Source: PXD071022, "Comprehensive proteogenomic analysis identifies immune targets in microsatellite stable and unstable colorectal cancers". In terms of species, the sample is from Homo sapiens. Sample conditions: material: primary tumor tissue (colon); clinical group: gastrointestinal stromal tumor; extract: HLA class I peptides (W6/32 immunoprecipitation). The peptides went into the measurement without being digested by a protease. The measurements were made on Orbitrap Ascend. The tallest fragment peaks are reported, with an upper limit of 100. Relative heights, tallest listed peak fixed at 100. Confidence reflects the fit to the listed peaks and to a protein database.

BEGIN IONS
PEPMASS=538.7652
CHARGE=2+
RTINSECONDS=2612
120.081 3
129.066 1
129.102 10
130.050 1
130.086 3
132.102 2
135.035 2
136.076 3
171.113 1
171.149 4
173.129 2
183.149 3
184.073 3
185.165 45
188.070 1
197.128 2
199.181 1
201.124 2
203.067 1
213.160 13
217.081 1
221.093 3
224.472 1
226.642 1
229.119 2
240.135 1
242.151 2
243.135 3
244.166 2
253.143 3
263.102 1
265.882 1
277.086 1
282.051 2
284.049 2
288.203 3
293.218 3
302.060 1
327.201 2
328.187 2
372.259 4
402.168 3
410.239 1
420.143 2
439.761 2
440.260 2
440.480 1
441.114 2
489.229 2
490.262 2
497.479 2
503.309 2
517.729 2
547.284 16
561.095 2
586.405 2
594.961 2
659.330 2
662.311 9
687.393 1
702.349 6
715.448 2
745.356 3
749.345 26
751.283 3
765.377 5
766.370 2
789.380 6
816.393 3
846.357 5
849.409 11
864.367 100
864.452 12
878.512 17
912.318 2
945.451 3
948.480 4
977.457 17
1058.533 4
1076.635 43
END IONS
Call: VLDSDGSDRL
Est. probability: 0.99
Calculated monoisotopic mass: 1075.5146 Da | Error: +1.2 ppm | Cleavages seen: 8 of 9 | Taxon: Homo sapiens | Observed mass: 1075.516 Da | Stretches of unproven order: S7-D8
Peak identities:
y1: 132.102
y2: 288.203
y4: 490.262
y5: 547.284
y6: 662.311
y7: 749.345
y8: 864.367
y9: 977.457
y9²⁺: 489.229
b2: 213.160
b3: 328.187
y8-H2O: 846.357
a2: 185.165
int(LD-CO): 201.124
int(DS): 203.067
int(LD): 229.119